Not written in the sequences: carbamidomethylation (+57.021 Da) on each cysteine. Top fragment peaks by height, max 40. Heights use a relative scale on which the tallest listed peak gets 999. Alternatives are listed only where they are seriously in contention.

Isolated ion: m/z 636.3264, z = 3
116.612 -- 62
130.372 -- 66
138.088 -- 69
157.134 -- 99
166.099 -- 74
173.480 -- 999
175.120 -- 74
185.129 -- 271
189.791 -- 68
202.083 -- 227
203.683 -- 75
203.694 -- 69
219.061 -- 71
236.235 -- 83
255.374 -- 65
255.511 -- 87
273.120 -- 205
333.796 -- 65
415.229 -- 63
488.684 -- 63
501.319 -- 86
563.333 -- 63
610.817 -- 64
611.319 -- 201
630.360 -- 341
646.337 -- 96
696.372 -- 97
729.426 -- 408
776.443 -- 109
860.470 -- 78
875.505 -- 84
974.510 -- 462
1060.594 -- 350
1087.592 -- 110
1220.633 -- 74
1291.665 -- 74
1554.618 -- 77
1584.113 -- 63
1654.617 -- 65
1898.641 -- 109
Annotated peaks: 175.120 = y1, 563.333 = y4, 776.443 = y6, 875.505 = y7, 1060.594 = y10, 1220.633 = y11, 610.817 = y11++, 1291.665 = y12, 646.337 = y12++, 202.083 = b2, 273.120 = b3
Leading candidate: SNAMLVACGGAVNVYKPR (firm, 99%)
Theoretical neutral mass: 1905.9553 Da
Cleavages seen: 9 of 17
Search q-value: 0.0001
Protein match: Adenylyl-sulphate reductase, alpha subunit (aprA, Q72DT2)
Probable co-eluting peptide: IALNMVEAAIAR (2+, m/z 636.36): 185.129 = b2, 501.319 = y5, 630.360 = y6, 729.426 = y7, 860.470 = y8, 974.510 = y9, 1087.592 = y10

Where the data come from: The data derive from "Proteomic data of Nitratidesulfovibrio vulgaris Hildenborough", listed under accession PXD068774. The sample was sourced from Nitratidesulfovibrio vulgaris str. Hildenborough. Sample details: strain: Hildenborough DSM 644; material: whole cell pellet; treatment: no sulfamethoxazole; dose: 0 µM; medium: hydrogen, acetate, sulfate; time: day 31, late stationary phase; extract: tryptic digest of crude extract. Digestion protease: trypsin. Spectra from Orbitrap Fusion, fragmentation method HCD.